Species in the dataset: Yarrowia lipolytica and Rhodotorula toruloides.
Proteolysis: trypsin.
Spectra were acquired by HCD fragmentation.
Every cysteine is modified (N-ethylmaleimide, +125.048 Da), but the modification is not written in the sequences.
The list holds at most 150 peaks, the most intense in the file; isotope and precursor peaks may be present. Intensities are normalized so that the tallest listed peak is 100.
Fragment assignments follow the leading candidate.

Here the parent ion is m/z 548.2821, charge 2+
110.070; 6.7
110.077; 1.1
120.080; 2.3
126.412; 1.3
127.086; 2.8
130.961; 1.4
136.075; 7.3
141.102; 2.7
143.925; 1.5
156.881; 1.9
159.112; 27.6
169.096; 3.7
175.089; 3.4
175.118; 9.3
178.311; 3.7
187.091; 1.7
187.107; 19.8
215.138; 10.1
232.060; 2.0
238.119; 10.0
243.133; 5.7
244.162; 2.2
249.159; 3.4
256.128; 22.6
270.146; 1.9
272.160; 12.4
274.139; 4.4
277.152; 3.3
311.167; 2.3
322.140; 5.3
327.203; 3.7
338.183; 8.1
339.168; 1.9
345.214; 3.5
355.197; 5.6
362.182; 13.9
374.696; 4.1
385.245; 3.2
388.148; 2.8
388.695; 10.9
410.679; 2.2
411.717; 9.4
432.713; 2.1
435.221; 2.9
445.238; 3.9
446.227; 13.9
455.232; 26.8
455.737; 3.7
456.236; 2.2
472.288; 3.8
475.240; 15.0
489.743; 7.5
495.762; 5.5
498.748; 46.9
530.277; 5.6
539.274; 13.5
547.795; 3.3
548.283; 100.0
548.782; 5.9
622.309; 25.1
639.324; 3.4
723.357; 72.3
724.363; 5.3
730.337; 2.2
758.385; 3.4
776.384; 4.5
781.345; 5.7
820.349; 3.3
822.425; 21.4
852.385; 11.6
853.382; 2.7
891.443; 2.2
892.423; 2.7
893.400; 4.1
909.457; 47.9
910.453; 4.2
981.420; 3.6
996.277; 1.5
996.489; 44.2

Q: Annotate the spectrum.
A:
175.12  y1+
338.18  y2+
475.24  y3+
622.31  y4+
723.36  y5+
362.18  y5++
822.43  y6+
411.72  y6++
909.46  y7+
455.23  y7++
996.49  y8+
498.75  y8++
187.11  b2+
274.14  b3+
758.39  b7+
891.44  y7-H2O+
892.42  y7-NH3+
446.23  y7-H2O++
489.74  y8-H2O++
169.10  b2-H2O+
256.13  b3-H2O+
355.20  b4-H2O+
159.11  a2+
539.27  precursor-H2O++
548.28  precursor++
435.22  int(SVTF)
110.07  immonium H
120.08  immonium F
136.08  immonium Y
455.74  y7++ isotope
456.24  y7++ 2nd isotope
548.78  precursor++ isotope
724.36  y5+ isotope
910.45  y7+ isotope

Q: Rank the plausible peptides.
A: VSSVTFHYR [almost certain]

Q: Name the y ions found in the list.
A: y1, y2, y3, y4, y5, y6, y7 and y8.